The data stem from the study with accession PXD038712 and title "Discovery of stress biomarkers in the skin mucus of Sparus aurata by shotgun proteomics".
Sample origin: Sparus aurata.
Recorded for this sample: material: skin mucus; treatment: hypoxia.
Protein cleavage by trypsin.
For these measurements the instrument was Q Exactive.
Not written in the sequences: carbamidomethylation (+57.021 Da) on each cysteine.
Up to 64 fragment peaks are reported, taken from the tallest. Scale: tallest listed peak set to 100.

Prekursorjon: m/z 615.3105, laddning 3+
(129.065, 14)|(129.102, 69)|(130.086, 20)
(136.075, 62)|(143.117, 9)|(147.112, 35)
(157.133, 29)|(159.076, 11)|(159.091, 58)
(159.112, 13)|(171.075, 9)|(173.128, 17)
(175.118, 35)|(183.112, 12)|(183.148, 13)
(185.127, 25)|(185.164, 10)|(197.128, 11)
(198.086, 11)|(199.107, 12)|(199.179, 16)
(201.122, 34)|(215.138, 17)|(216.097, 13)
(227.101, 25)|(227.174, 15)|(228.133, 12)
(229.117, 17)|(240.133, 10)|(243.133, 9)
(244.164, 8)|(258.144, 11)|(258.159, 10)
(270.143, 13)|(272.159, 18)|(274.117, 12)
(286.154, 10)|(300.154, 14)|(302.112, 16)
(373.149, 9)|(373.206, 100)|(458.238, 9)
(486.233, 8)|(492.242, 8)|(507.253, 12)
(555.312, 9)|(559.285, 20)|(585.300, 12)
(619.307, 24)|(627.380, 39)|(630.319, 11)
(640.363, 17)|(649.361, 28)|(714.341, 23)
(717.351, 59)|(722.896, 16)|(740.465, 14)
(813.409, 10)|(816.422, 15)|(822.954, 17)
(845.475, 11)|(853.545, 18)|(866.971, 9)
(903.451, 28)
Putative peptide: LADWVEVQSVSAWPEK (prob. 99%)
Modifications: none
Monoisotopic mass: 1842.9152 Da
Precursor error: -3.0 ppm
Share of listed intensity explained: 46%
Backbone bonds with an ion: 13 of 15
Protein match: Cytosolic non-specific dipeptidase (CNDP2, A0A671W6L7)
Order not fixed by the main ion series: L1-A2, P14-E15
Assignments: 147.112: y1; 373.206: y3; 559.285: y4; 630.319: y5; 717.351: y6; 816.422: y7; 903.451: y8; 185.127: b2; 300.154: b3; 486.233: b4; 585.300: b5; 714.341: b6; 813.409: b7; 129.102: y1-H2O; 130.086: y1-NH3; 258.144: y2-H2O; 507.253: y9-H2O++; 157.133: a2; 272.159: a3; 458.238: a4; 373.149: internal ADW; 159.091: immonium W